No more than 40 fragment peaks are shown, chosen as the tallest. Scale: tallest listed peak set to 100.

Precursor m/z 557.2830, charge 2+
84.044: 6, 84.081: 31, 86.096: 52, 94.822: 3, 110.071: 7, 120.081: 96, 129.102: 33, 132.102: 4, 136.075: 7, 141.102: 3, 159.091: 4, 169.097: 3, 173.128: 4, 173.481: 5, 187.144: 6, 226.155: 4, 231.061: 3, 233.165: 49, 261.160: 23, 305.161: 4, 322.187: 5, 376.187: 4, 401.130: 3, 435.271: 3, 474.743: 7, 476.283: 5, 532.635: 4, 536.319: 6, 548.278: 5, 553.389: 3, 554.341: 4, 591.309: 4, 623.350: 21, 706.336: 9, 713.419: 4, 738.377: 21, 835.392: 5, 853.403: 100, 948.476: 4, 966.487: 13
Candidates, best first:
  FLDDSTLRF (confidence 99%)
Source protein: U4/U6 small nuclear ribonucleoprotein Prp3 (PRPF3, O43395)
Residues: 54-62
Observed mass: 1112.551 Da
Residues the ladder does not order: none
Interpreted peaks: 86.10 = immonium L/I, 120.08 = immonium F, 231.06 = internal-DD, 233.17 = a2, 261.16 = b2, 305.16 = y2-NH3, 322.19 = y2, 376.19 = b3, 435.27 = y3, 474.74 = b8(2+), 536.32 = y4, 548.28 = precursor-H2O(2+), 623.35 = y5, 738.38 = y6, 835.39 = y7-H2O, 853.40 = y7, 948.48 = b8, 966.49 = y8

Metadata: Sample: Homo sapiens. Experimental condition: run type: fraction series; strain: SK-N-MC expressing HLA-A*02:01; material: cells; health: Ewing sarcoma; treatment: interferon gamma; dose: 100 IU/mL; time: 24 h; extract: HLA class I peptides (bb7.2 immunoprecipitation); fraction: 6. No protease digestion was performed before the peptides were measured. Acquisition details: instrument Orbitrap Fusion, fragmentation HCD.